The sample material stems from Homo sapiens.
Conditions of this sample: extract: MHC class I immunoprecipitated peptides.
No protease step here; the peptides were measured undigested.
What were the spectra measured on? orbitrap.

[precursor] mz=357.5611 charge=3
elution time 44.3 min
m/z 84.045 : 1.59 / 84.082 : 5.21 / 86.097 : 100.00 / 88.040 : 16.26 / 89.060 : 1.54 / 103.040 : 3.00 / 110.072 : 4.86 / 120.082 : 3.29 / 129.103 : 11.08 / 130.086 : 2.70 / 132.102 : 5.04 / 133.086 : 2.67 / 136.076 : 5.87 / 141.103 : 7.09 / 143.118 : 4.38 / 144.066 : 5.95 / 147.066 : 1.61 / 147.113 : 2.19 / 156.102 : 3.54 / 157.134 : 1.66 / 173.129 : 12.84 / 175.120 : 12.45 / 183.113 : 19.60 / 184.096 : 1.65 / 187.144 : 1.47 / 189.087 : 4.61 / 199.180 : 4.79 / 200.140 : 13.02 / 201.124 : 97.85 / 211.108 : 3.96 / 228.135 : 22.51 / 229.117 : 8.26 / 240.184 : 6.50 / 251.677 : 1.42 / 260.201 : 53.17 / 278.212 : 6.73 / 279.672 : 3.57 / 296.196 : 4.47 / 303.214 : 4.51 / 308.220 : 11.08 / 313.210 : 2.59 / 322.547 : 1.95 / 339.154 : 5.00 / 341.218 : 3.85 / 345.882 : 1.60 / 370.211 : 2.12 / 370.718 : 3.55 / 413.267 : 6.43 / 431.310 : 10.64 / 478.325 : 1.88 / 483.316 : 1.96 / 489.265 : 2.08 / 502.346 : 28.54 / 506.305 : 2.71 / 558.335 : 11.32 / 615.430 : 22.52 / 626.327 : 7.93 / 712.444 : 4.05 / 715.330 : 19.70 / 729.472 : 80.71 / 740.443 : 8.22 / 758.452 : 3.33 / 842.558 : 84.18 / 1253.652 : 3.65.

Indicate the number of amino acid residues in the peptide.
Number of residues: 9.

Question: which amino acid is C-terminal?
R (arginine).

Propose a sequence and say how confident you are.
DLINLAKKR
Assignment confidence: near certain

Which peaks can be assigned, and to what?
m/z 84.082: immonium K-NH3
m/z 86.097: immonium L/I
m/z 88.040: a1
m/z 175.120: y1
m/z 200.140: AK internal
m/z 201.124: a2
m/z 211.108: b2-H2O
m/z 228.135: IN internal
m/z 229.117: b2
m/z 251.677: y4^2+
m/z 303.214: y2
m/z 308.220: y5^2+
m/z 341.218: LIN internal
m/z 413.267: y7-NH3^2+
m/z 431.310: y3
m/z 478.325: y8^2+
m/z 502.346: y4
m/z 615.430: y5
m/z 712.444: y6-NH3
m/z 729.472: y6
m/z 842.558: y7

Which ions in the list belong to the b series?
b2.